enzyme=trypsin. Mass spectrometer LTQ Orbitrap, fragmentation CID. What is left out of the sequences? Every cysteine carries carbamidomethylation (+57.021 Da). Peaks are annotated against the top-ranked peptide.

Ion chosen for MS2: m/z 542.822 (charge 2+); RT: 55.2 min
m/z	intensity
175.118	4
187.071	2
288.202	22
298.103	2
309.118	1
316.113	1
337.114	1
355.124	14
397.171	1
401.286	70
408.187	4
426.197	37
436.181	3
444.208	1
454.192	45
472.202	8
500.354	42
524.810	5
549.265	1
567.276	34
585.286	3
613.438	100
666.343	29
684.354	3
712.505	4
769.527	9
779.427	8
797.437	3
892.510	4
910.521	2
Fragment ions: y1 at 175.118, y2 at 288.202, y3 at 401.286, y4 at 500.354, y5 at 613.438, b4 at 472.202, b5 at 585.286, b6 at 684.354, b7 at 797.437, b8 at 910.521, b4-H2O at 454.192, b5-H2O at 567.276, b6-H2O at 666.343, b7-H2O at 779.427, b8-H2O at 892.510, a4 at 444.208
Interpretation: DQVELVILR (0.65) or DQVLEVILR (0.10)
The peaks leave doubt about the order of one residue pair.